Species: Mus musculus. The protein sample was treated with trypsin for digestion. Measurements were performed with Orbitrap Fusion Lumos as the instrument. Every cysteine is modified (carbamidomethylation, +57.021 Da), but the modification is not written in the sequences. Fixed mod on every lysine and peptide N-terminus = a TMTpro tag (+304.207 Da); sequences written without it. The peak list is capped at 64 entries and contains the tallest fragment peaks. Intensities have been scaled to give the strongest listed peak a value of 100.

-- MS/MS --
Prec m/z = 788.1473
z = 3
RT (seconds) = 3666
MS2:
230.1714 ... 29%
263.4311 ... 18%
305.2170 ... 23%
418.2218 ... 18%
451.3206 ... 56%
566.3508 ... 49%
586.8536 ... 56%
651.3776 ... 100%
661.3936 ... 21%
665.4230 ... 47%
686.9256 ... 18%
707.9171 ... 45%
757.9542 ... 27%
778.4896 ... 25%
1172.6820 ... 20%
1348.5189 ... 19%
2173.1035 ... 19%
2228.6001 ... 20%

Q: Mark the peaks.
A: y1 +K 451.3206, y2 +D 566.3508, y3 +V 665.4230, y4 +L 778.4896, b7 1172.6820, b7^2+ 586.8536, b8^2+ +E 651.3776, b9^2+ +L 707.9171, y11-NH3^2+ 757.9542, cleaved tag 305.2170

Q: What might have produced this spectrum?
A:
#1 REQLLLDELVALVDK | 0.99

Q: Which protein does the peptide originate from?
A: EH domain-binding protein 1 (Ehbp1, Q69ZW3), residues 1174 to 1188.

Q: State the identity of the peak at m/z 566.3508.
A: Peak m/z 566.3508 -> y2: the last 2 residues (DK), charge 1+.

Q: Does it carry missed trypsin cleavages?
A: 1 altogether: after R1.